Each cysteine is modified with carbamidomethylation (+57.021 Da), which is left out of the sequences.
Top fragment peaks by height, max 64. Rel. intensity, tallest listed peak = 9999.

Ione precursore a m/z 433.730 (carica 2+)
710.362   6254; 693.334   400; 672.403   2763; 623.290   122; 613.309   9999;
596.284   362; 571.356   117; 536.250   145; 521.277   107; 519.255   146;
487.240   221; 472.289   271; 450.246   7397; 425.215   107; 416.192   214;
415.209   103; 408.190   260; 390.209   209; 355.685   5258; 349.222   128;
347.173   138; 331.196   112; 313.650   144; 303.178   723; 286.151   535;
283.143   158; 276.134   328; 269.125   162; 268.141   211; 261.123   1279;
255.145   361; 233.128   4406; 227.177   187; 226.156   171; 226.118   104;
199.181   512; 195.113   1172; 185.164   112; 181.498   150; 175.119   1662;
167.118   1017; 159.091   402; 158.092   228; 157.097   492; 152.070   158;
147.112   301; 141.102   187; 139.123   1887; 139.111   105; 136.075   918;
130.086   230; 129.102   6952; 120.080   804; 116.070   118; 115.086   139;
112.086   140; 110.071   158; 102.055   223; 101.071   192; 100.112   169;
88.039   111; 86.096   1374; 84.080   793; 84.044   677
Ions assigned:
ion	m/z
Imm-Q-NH3	84.044
Imm-Q	101.071
Imm-R-NH3	112.086
Imm-F	120.080
a(2)+	129.102
Imm-Y	136.075
b(2)+	157.097
y(1)-NH3+	158.092
y(1)+	175.119
a(3)+	226.156
internal-PY-CO	233.128
internal-PY	261.123
internal-FQ	276.134
y(2)-NH3+	286.151
y(2)+	303.178
y(5)-NH3++	347.173
y(5)++	355.685
internal-PYF	408.190
prec-NH3++	425.215
y(3)+	450.246
internal-PYFQ	536.250
y(4)-NH3+	596.284
y(4)+	613.309
y(5)-NH3+	693.334
y(5)+	710.362
Leading candidate: GVPYFQR (confident, 99%)
Modifications: none
Molecular formula: C41H59N11O10
Explained intensity: 77%
Bonds covered: 5 of 6
Neutral mass: 865.445 Da
Residues the ladder does not order: G1-V2

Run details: Species sampled: Lathyrus oleraceus. Pea chloroplasts were lysed, and membranes were separated on discontinuous then continuous sucrose gradients. Fractions were TCA-precipitated, gel-loaded and digested in-gel with trypsin. Peptides were run by nano-LC-MS/MS on a CSH C18 column with an Orbitrap Eclipse and searched with Mascot. Recorded for this sample: material: chloroplast membrane fraction; extract: sucrose gradient membrane fraction, in-gel tryptic digest. Digestion: trypsin. Mass spectrometer: Orbitrap Eclipse.